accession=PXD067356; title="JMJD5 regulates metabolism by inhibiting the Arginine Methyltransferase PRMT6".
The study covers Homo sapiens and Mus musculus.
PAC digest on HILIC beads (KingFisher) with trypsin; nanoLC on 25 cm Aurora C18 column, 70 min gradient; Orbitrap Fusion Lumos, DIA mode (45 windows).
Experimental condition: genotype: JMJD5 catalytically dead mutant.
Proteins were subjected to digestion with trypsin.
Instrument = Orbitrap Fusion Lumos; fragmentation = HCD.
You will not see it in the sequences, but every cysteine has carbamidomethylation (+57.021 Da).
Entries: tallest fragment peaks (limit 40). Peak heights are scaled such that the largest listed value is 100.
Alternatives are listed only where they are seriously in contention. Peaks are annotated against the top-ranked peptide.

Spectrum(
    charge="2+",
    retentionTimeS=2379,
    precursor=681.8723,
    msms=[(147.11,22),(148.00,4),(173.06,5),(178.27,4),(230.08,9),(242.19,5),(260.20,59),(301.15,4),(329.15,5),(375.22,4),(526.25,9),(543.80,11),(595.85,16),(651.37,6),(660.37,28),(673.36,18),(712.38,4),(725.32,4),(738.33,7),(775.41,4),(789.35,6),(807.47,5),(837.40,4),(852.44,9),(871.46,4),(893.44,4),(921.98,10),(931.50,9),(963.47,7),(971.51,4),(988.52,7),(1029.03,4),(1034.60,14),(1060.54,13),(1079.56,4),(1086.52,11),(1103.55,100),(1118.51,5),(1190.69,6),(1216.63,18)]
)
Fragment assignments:
  147.11 y1
  173.06 b1
  230.08 b2
  242.19 y2-H2O
  260.20 y2
  301.15 a3
  329.15 b3
  375.22 y3
  595.85 y10^2+
  651.37 y5
  673.36 precursor-NH3^2+
  712.38 b6
  807.47 y6
  988.52 b8
  1034.60 y8
  1086.52 b9-NH3
  1103.55 b9
  1190.69 y10
  1216.63 b10
Top candidate: (+43.01)-EGVNIRYLDLK
Posterior probability: 90%
Modified residues: carbamylation on the N-terminus
Molecular formula: C60H99N17O19
Calculated monoisotopic mass: 1361.7303 Da
Mass error: -0.2 ppm
Explained intensity: 67%
Cleavages seen: 8 of 10
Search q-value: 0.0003
Measured neutral mass: 1361.730 Da
Order taken from the database: N4-I5, Y7-L8